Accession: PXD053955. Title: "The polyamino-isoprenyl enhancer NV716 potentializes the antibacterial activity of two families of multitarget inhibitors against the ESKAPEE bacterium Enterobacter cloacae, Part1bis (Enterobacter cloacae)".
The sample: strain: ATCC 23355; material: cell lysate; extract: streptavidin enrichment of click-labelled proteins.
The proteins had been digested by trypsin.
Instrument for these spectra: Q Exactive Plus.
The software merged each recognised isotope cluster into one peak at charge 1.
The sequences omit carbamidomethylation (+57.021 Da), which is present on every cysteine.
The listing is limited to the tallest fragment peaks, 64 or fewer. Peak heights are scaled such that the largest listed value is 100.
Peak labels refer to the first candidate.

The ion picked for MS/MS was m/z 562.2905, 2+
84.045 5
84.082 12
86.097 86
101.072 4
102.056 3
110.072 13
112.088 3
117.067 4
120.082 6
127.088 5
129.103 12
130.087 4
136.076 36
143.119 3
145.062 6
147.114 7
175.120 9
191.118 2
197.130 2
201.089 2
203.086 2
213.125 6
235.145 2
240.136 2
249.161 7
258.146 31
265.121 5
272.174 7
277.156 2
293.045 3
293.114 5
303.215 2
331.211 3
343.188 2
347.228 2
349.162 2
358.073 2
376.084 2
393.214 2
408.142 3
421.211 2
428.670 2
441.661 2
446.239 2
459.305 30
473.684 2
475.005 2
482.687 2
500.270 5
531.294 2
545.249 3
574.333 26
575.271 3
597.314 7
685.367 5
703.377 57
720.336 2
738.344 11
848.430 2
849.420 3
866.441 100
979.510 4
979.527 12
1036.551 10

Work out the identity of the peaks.
147.114  y(1) +K
303.215  y(2) +R
459.305  y(4) +GV
574.333  y(5) +D
703.377  y(6) +E
866.441  y(7) +Y
979.527  y(8) +L
1036.551  y(9) +G
145.062  b(2) +SG
258.146  b(3) +L
421.211  b(4) +Y
129.103  y(1)-H2O
130.087  y(1)-NH3
685.367  y(6)-H2O
343.188  y(6)-H2O²⁺
848.430  y(7)-H2O
849.420  y(7)-NH3
240.136  b(3)-H2O
117.067  a(2)
393.214  a(4)
249.161  int(LY-CO)
265.121  int(YE-CO)
277.156  int(LY)
293.114  int(YE)
408.142  int(YED)
84.045  Imm-E-H2O
84.082  Imm-K-NH3
86.097  Imm-L/I
102.056  Imm-E
112.088  Imm-R-NH3
136.076  Imm-Y

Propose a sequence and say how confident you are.
SGLYEDGVRK, 99%

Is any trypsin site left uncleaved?
1 in total, after R9.